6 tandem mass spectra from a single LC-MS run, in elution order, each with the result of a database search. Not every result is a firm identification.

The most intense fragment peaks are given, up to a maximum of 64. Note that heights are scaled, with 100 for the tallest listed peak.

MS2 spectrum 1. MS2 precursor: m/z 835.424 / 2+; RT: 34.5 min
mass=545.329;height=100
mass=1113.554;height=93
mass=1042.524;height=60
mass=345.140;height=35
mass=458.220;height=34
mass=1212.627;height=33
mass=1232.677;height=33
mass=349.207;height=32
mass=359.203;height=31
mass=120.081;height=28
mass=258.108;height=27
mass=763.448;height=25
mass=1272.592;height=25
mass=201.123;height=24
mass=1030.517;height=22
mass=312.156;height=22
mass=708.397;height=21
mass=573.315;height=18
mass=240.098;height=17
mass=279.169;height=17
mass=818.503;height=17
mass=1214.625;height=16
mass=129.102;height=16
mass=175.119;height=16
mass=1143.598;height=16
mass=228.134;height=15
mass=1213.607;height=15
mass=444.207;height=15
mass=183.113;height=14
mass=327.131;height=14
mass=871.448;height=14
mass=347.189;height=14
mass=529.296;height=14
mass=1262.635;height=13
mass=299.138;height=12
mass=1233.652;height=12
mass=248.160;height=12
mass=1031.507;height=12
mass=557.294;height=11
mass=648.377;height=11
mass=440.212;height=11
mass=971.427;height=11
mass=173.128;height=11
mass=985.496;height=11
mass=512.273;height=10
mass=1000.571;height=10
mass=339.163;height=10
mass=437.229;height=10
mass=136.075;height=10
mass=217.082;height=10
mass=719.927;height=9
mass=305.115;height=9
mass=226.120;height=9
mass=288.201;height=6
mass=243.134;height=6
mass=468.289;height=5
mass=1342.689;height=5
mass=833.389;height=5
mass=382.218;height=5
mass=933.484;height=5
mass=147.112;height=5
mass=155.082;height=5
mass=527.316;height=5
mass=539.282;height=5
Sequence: GPATQ[Deamidated]AITNDEIVPSR, about even; alternatively GPATQAITNDEIVPSR at M+1, less likely
Deamidation and a 13C precursor both add about 1 Da.
Observed mass: 1668.833 Da
Annotation (first sequence): y1 +R (175.119); y3 +PS (359.203); y9 (1030.517); y10 +I (1143.598); y11 +A (1214.625); b2 +GP (155.082); b3 +A (226.120)

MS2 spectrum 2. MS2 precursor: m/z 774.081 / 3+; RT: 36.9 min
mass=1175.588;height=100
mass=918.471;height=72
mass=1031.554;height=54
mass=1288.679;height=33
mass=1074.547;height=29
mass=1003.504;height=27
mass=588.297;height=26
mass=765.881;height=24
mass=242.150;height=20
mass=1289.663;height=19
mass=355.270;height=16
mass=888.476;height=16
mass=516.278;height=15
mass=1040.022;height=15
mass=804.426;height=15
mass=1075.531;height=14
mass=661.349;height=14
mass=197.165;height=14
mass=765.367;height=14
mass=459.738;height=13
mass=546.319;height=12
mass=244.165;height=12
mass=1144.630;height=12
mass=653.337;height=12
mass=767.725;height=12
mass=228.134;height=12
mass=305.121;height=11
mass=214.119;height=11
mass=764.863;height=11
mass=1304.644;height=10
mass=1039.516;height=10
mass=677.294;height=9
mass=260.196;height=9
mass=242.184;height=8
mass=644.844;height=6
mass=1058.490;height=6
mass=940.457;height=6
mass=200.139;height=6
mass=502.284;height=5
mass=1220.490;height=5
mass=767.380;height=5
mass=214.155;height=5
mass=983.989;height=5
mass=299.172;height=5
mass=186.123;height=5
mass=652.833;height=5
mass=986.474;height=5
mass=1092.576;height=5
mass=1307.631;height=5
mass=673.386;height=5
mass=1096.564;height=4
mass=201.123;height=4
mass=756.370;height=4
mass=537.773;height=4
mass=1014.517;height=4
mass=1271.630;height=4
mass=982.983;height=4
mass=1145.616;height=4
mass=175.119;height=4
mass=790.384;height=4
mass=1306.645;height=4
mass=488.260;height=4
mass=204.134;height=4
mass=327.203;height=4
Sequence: KIISSSGMNIITADNLDEAAKK at M+1, almost certain
Formula: C98H171N27O35S
Intensity explained: 64%
Source protein: Succinate--CoA ligase [GDP-forming] subunit beta, mitochondrial (PSYICH_LOCUS4622, A0A9P0CNI8)
Observed mass: 2319.221 Da (M+1 peak)
Residues the ladder does not order: K1-I2, S4-G7, N15-L16, E18-K22
Annotation: y5 (546.319); y6 +D (661.349); y8 +NL (888.476); y9 +D (1003.504); y10 +A (1074.547); y10++ (537.773); y11 +T (1175.588); y11++ (588.297); y12 +I (1288.679); y12++ (644.844); y19++ (982.983); y20++ +I (1039.516); b2 +KI (242.184); b3 +I (355.270); b7 (673.386); b8 +M (804.426); b9 +N (918.471); b9++ (459.738); b10 +I (1031.554); b10++ (516.278); b11 +I (1144.630); y9-NH3 (986.474); b10-NH3 (1014.517); internal AK (200.139); internal IS (201.123); internal NI (228.134); y20++ M+1 (1040.022)

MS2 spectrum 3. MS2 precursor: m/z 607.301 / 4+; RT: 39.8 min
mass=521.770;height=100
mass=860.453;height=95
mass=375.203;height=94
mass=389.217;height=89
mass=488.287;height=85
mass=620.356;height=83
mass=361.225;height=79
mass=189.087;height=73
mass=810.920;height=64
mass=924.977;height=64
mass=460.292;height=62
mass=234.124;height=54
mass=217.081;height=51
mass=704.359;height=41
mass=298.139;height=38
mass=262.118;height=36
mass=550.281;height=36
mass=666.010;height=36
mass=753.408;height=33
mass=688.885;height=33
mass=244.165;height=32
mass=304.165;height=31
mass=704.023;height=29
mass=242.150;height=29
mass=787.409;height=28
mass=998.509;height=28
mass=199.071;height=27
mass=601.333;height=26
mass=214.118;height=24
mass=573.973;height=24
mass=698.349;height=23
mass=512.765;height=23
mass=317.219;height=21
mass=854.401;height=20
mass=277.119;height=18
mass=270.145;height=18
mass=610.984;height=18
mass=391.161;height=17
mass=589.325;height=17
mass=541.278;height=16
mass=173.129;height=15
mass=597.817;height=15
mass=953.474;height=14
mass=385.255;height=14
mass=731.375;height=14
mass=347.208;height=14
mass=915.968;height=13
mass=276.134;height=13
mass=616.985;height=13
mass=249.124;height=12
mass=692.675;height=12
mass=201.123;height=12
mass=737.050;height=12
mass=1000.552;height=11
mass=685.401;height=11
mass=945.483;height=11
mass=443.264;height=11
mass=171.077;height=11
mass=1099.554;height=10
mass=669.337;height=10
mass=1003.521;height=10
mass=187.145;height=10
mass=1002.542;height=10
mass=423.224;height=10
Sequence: DTVN[Deamidated]FEVDEHPRPQTTLEGLK, highly likely; alternatively DTVNFEVDEHPRPQTTLEGLK at M+1, less likely
Deamidation and a 13C precursor both add about 1 Da.
Formula: C105H164N28O38
Intensity explained: 37%
Source protein: Mitochondrial 3-ketoacyl-coa thiolase (PSYICH_LOCUS5255, A0A9P0CQI2)
Observed mass: 2425.175 Da
Residues the ladder does not order: D1-T2, P11-E18, G19-K21
Annotation (first sequence): y3 +GLK (317.219); y11++ (620.356); y12++ +H (688.885); y13++ +E (753.408); y14++ +D (810.920); y15++ +V (860.453); y15+++ (573.973); y16++ +E (924.977); y16+++ (616.985); y17++ +F (998.509); y17+++ (666.010); y18+++ +N[Deamidated] (704.359); b2 +DT (217.081); y16-H2O++ (915.968); b2-H2O (199.071); b3-H2O (298.139); a2 (189.087)

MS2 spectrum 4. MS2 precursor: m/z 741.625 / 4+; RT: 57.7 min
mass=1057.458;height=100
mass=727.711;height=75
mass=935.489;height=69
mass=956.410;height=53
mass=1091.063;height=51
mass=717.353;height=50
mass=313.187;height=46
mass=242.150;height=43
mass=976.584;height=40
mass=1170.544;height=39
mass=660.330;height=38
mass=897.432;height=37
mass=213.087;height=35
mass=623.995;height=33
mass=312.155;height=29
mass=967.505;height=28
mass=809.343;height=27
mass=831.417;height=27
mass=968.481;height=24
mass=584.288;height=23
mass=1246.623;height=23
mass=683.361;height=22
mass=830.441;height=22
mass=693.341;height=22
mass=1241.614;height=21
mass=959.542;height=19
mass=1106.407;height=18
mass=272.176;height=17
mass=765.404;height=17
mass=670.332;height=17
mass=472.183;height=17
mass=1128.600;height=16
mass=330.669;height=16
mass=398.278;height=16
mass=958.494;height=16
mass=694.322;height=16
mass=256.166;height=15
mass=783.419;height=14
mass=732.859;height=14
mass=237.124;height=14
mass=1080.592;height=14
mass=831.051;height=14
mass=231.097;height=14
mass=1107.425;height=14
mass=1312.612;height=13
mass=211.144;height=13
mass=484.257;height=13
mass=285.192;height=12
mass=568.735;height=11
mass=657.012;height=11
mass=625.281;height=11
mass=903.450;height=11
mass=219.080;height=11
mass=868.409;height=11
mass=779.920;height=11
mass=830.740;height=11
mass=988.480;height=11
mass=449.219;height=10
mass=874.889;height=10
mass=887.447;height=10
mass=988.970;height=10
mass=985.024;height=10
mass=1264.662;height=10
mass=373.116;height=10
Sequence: GVVSEPIDDHEEYHILGIQLGPTEASR at M+2, highly likely
Formula: C129H201N35O45
Intensity explained: 14%
Source protein: Ubiquitin-like domain-containing protein (PSYICH_LOCUS15493, A0A9P0GNV4)
Observed mass: 2962.471 Da (M+2 peak)
Residues the ladder does not order: G1-V3, S4-E5, P6-L16, G17-I18, P22-R27
Annotation: y6 (660.330); y6++ (330.669); y7 +G (717.353); y8 +L (830.441); y9 +Q (958.494); y11 +GI (1128.600); y22+++ (830.740); b3 +GVV (256.166); b23-H2O++ (1241.614)

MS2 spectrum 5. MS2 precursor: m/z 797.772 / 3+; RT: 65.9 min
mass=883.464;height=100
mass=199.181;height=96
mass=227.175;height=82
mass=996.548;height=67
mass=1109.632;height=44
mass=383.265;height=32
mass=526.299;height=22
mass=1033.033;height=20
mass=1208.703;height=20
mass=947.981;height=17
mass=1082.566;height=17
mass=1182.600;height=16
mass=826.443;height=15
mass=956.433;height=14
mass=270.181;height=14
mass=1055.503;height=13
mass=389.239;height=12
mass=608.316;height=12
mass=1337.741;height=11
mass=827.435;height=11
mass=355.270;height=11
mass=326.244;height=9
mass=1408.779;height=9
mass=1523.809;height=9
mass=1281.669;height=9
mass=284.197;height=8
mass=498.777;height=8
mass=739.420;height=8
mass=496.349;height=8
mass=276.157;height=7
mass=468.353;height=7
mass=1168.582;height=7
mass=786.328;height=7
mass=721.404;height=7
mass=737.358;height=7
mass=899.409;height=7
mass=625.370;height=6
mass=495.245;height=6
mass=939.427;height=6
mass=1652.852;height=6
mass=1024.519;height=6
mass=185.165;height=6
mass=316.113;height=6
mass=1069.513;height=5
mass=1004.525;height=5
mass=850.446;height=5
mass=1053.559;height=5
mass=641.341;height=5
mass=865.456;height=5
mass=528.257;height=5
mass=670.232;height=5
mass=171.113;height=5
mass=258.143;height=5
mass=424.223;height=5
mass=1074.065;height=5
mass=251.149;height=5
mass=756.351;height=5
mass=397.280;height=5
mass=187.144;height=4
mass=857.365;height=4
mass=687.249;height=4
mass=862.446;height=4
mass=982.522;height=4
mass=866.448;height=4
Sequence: LIVGIGNAEDAEVILGSNVHLEK at M+1, almost certain
Formula: C105H176N28O35
Intensity explained: 82%
Source protein: Cytochrome P450 (PSYICH_LOCUS4892, A0A9P0CI13)
Observed mass: 2390.294 Da (M+1 peak)
Residues the ladder does not order: G6-N7, S17-N18, E22-K23
Annotation: y2 +EK (276.157); y3 +L (389.239); y4 +H (526.299); y5 +V (625.370); y7 +SN (826.443); y8 +G (883.464); y9 +L (996.548); y9++ (498.777); y10 +I (1109.632); y11 +V (1208.703); y12 +E (1337.741); y13 +A (1408.779); y14 +D (1523.809); y15 +E (1652.852); y16++ +A (862.446); y18++ +GN (947.981); y19++ +I (1004.525); y20++ +G (1033.033); y21++ +V (1082.566); b2 +LI (227.175); b3 +V (326.244); b4 +G (383.265); b5 +I (496.349); b10 (982.522); b11 +A (1053.559); b12 +E (1182.600); b13 +V (1281.669); y2-H2O (258.143); y6-H2O (721.404); y8-H2O (865.456); y20-NH3++ (1024.519); a2 (199.181); a4 (355.270); a5 (468.353); internal GI (171.113); internal HL (251.149); internal IVG (270.181); internal ILG (284.197); internal AED (316.113)

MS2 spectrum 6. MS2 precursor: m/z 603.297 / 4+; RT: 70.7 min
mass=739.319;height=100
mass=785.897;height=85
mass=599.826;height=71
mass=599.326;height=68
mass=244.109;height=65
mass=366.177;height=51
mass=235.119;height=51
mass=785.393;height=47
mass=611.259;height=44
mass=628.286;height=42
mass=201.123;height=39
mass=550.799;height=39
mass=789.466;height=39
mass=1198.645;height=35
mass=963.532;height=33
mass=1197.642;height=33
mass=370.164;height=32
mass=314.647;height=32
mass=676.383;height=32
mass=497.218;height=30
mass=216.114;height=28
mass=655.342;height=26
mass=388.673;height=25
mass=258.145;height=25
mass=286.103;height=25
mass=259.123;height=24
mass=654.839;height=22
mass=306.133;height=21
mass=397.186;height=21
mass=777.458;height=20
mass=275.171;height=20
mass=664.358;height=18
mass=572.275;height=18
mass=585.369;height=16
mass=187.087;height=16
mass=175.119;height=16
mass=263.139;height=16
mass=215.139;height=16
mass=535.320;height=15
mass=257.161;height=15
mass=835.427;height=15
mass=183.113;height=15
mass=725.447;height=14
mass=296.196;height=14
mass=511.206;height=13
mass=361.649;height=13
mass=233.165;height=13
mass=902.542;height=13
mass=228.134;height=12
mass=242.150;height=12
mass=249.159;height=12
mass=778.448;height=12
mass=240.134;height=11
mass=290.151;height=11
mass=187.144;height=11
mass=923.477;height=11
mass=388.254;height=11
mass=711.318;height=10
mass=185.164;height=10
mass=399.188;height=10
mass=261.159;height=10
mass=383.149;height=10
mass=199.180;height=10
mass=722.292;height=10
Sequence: DIHMNQVGWEPHWLEFLQK at M+3, almost certain
Formula: C112H159N29O29S
Intensity explained: 69%
Source protein: Fe2OG dioxygenase domain-containing protein (PSYICH_LOCUS13882, A0A9P0GJZ7)
Observed mass: 2409.159 Da (M+3 peak)
Residues the ladder does not order: D1-H3, G8-E10, Q18-K19
Annotation: y2 +QK (275.171); y3 +L (388.254); y4 +F (535.320); y5 +E (664.358); y6 +L (777.458); y7 +W (963.532); y8++ +H (550.799); y9 +P (1197.642); y9++ (599.326); y12++ +GWE (785.393); b3 +DIH (366.177); b4 +M (497.218); b5 +N (611.259); b5++ (306.133); b6 +Q (739.319); b6++ (370.164); y2-H2O (257.161); y2-NH3 (258.145); y10-H2O++ (654.839); y10-NH3++ (655.342); b6-NH3 (722.292); b6-NH3++ (361.649); a2 (201.123); internal GW-CO (216.114); internal QV (228.134); internal FL-CO (233.165); internal PH (235.119); internal LQ (242.150); internal GW (244.109); internal FL (261.159); internal HMN (383.149); internal HMNQ (511.206); y9++ M+1 (599.826); y12++ M+1 (785.897); y9 M+1 (1198.645)

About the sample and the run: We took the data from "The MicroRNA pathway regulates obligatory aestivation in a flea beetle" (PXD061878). Derived from Psylliodes chrysocephalus. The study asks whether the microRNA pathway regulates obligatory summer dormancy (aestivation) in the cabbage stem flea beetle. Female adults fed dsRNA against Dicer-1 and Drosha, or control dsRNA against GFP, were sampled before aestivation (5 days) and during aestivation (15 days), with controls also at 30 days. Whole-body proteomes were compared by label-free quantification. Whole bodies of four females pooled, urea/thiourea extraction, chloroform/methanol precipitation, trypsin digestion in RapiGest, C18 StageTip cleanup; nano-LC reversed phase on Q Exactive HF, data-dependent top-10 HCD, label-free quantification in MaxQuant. Sample conditions: material: whole body, adult females (pool of 4). The digestion used trypsin. Note that fragmentation was by HCD.